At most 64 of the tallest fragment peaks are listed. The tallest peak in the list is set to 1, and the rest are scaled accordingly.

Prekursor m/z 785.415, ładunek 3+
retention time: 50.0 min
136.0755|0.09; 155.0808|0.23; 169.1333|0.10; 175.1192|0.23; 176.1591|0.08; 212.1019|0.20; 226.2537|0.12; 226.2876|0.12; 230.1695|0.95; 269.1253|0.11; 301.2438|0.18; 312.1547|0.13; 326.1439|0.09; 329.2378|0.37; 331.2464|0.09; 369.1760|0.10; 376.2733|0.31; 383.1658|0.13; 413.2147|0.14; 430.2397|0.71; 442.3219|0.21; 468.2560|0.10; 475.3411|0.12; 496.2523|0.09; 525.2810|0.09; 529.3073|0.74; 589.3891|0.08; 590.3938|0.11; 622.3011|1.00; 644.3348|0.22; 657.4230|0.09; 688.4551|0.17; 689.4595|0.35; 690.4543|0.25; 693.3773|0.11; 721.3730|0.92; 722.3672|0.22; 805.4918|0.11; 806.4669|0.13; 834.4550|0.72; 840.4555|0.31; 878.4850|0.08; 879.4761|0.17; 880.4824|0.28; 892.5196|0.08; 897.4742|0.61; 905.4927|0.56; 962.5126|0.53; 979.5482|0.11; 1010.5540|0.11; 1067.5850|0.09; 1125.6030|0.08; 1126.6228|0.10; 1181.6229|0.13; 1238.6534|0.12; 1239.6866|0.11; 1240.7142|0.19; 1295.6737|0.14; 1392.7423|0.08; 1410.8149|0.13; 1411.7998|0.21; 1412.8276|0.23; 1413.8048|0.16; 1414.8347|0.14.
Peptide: [+229.1629]-YGGDVLAGPGGGGGLGPVDVPSAR - 99%
Modified residues: a TMT 6/10/11-plex tag on the N-terminus; Molecular formula: C100[13C]4H165N28[15N]O33; Calculated mass: 2353.2229 Da; Source protein: Proton-coupled zinc antiporter SLC30A5 (SLC30A5, Q8TAD4); Protein positions: 5-28; Observed mass: 2353.223 Da; Residues the ladder does not order: Y1-D4, P17-V18, P21-A23
Peak assignments: 136.0755 -> immonium Y, 155.0808 -> GP internal, 175.1192 -> y_1, 212.1019 -> GPG internal, 230.1695 -> intact tag, 269.1253 -> GPGG internal, 312.1547 -> PVD internal, 326.1439 -> PGGGG internal, 369.1760 -> GPVD internal, 383.1658 -> PGGGGG internal, 413.2147 -> y_4-NH3, 430.2397 -> y_4, 529.3073 -> y_5, 622.3011 -> b_4, 644.3348 -> y_6, 693.3773 -> a_5, 721.3730 -> b_5, 834.4550 -> b_6, 840.4555 -> y_8, 879.4761 -> y_9-H2O, 897.4742 -> y_9, 905.4927 -> b_7, 962.5126 -> b_8, 1010.5540 -> y_10, 1067.5850 -> y_11, 1181.6229 -> y_13, 1238.6534 -> y_14, 1295.6737 -> y_15

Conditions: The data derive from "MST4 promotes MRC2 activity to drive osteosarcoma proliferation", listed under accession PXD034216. The specimen is from Homo sapiens. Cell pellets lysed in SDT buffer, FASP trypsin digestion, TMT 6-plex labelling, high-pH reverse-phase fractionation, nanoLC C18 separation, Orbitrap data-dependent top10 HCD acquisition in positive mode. Recorded for this sample: strain: SaOS-2; material: osteosarcoma cells; tmt mix: MST4 overexpression and empty vector control, three replicates each. Protein cleavage by trypsin. Setup: Orbitrap Fusion, HCD.